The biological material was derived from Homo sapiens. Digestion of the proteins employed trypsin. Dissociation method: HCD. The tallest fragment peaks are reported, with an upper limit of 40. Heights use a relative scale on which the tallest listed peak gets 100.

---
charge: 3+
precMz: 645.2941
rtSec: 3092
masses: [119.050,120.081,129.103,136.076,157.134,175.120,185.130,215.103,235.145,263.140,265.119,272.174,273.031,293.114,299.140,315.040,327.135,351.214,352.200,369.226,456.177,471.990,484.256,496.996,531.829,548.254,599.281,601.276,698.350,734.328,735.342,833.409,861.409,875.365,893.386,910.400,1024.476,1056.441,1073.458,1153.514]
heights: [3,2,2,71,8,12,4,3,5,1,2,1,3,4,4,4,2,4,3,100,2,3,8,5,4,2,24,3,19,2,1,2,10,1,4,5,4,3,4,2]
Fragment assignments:
175.120,y1
272.174,y2
369.226,y3
484.256,y4
599.281,y5
698.350,y6
861.409,y7
1024.476,y8
1153.514,y9
875.365,y14^2
185.130,b2
910.400,b8
1073.458,b9
351.214,y3-18
352.200,y3-17
1056.441,b9-17
157.134,a2
215.103,internal VD
235.145,internal YV-28
263.140,internal YV
265.119,internal YE-28
293.114,internal YE
299.140,internal YY-28
327.135,internal YY
456.177,internal YEY
120.081,immonium F
136.076,immonium Y
First choice: ALGN[Deamidated]NFYEYYVDDPPR (60%) or ALGNN[Deamidated]FYEYYVDDPPR (40%)
Localization is not certain.
Source protein: GTP cyclohydrolase 1 feedback regulatory protein (GCHFR, P30047) | Position in protein: 39-54